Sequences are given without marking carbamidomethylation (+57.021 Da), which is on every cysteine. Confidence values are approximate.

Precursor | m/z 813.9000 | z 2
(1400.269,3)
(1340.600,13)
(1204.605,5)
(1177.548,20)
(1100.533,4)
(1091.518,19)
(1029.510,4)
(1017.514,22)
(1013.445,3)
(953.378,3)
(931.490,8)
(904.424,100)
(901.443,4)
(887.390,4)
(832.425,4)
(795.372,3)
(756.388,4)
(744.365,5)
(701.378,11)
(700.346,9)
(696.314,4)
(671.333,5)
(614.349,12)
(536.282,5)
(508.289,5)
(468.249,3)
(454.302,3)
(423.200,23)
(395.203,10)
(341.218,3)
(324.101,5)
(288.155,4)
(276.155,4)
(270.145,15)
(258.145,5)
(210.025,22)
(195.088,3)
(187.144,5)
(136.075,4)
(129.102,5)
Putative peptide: DLGHICVMSPAGIEK
P(correct): 0.99
Also possible: none found
Modifications: only the fixed ones; Theoretical neutral mass: 1625.7905 Da; Matched intensity: 34%; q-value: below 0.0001; Source protein: Hypoxanthine phosphoribosyltransferase (hprt-1, Q9NF11); Organism: Caenorhabditis elegans; Stretches of unproven order: L2-G3, P10-I13, E14-K15
Fragment annotation:
276.155 y2+
614.349 y6+
701.378 y7+
832.425 y8+
931.490 y9+
1091.518 y10+
1204.605 y11+
671.333 y12++
756.388 y14++
423.200 b4+
536.282 b5+
696.314 b6+
795.372 b7+
1013.445 b9+
129.102 y1-H2O+
258.145 a3+
395.203 a4+
508.289 a5+

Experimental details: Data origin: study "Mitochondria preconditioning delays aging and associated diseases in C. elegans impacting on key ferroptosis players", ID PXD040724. organism=Caenorhabditis elegans. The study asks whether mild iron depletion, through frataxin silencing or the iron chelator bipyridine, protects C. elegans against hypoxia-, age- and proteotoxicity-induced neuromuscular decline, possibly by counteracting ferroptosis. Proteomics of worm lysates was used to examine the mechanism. Conditions of this sample: material: whole worms; extract: tryptic digest of worm lysate. The enzyme used for digestion was trypsin. The measurements were made on Q Exactive.